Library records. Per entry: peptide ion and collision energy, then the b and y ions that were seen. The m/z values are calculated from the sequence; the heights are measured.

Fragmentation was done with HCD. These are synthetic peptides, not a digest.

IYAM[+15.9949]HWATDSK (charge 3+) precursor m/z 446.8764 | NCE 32
147.1128; 31 y1
234.1448; 100 y2
277.1547; 7 b2
349.1718; 8 y3
422.7010; 26 y7^2
450.2195; 14 y4
496.2187; 14 y8^2
521.2566; 27 y5
531.7373; 21 y9^2
613.2690; 35 y10^2
707.3359; 38 y6
844.3948; 25 y7
991.4302; 4 y8

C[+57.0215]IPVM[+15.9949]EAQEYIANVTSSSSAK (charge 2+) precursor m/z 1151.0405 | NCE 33
147.1128; 24 y1
274.1220; 33 b2
305.1819; 7 y3
479.2460; 15 y5
566.2780; 44 y6
667.3257; 83 y7
766.3941; 14 y8
880.4371; 38 y9
951.4742; 100 y10
1014.4832; 42 y19^2
1064.5582; 67 y11
1227.6216; 59 y12
1356.6642; 34 y13
1484.7228; 14 y14
1555.7599; 11 y15

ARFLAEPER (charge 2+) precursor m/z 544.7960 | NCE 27
175.1190; 64 y1
228.1455; 15 b2
344.6925; 2 b6^2
375.2139; 2 b3
401.2143; 83 y3
488.2980; 4 b4
509.2774; 5 y8^2
530.2569; 10 y4
559.3351; 9 b5
601.2940; 23 y5
688.3777; 100 b6
714.3781; 13 y6
861.4465; 43 y7
914.4730; 51 b8

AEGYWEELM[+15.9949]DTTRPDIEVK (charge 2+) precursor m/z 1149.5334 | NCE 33
147.1128; 48 y1
201.0870; 46 b2
246.1812; 100 y2
258.1085; 89 b3
375.2238; 17 y3
421.1718; 25 b4
488.3079; 58 y4
607.2511; 44 b5
700.3876; 63 y6
736.2937; 16 b6
856.4887; 43 y7
865.3363; 39 b7
939.4511; 44 y15^2
1058.5841; 89 y9
1173.6110; 51 y10

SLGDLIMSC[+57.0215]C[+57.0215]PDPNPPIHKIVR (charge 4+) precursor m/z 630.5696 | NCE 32
175.1190; 8 y1
201.1234; 16 b2
258.1448; 3 b3
326.7163; 2 y5^2
373.1718; 12 b4
387.2714; 5 y3
390.9084; 4 y10^3
431.7847; 7 y7^2
461.6016; 4 y12^3
480.3111; 100 y8^2
486.2558; 13 b5
514.9452; 4 y13^3
515.3664; 5 y4
537.3326; 6 y9^2
585.8589; 65 y10^2
599.3399; 15 b6
643.3724; 9 y11^2
652.4253; 6 y5
691.8988; 38 y12^2
730.3804; 5 b7
771.9141; 9 y13^2
817.4124; 3 b8
862.5621; 13 y7
895.4454; 7 y15^2
959.6149; 44 y8
960.9657; 5 y16^2
1073.6578; 4 y9
1170.7106; 14 y10

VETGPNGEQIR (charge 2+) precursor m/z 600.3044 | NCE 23
175.1190; 6 y1
229.1183; 34 b2
288.2030; 3 y2
330.1660; 13 b3
387.1874; 7 b4
407.2143; 11 y7^2
416.2616; 4 y3
435.7250; 6 y8^2
484.2402; 2 b5
486.2489; 100 y9^2
550.7702; 12 y10^2
598.2831; 2 b6
602.3256; 8 y5
716.3686; 3 y6
813.4213; 15 y7
870.4428; 18 y8
971.4905; 25 y9

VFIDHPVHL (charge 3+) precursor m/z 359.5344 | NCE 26
132.1019; 32 y1
247.1441; 12 b2
269.1608; 58 y2
301.6741; 50 y5^2
359.1876; 43 y6^2
368.2292; 9 y3
415.7296; 74 y7^2
465.2820; 82 y4
489.2638; 100 y8^2
602.3409; 26 y5
612.3140; 2 b5
709.3668; 22 b6
717.3679; 73 y6
830.4519; 9 y7

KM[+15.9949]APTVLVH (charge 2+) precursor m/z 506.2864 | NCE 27
156.0768; 100 y1
255.1452; 20 y2
276.1376; 7 b2
333.2027; 2 y6^2
347.1747; 6 b3
368.2292; 7 y3
379.2175; 2 b7^2
428.7517; 1 b8^2
442.2390; 2 y8^2
467.2976; 2 y4
545.2752; 1 b5
568.3453; 1 y5
644.3436; 13 b6
665.3981; 20 y6
736.4352; 25 y7
757.4277; 20 b7
856.4961; 43 b8
883.4706; 18 y8

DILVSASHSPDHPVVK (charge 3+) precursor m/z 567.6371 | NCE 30
147.1128; 8 y1
173.1284; 6 y3^2
229.1183; 70 b2
246.1812; 7 y2
342.2024; 34 b3
345.2496; 1 y3
396.2242; 1 y7^2
439.7402; 1 y8^2
441.2708; 4 b4
442.3024; 14 y4
508.2696; 6 y9^2
528.3028; 6 b5
551.7856; 9 y10^2
579.3613; 13 y5
587.3042; 13 y11^2
630.8202; 83 y12^2
680.3544; 76 y13^2
686.3719; 2 b7
694.3882; 1 y6
736.8964; 100 y14^2
777.8992; 2 b15^2
791.4410; 12 y7
878.4730; 10 y8
1015.5320; 2 y9
1102.5640; 2 y10
1260.6332; 1 y12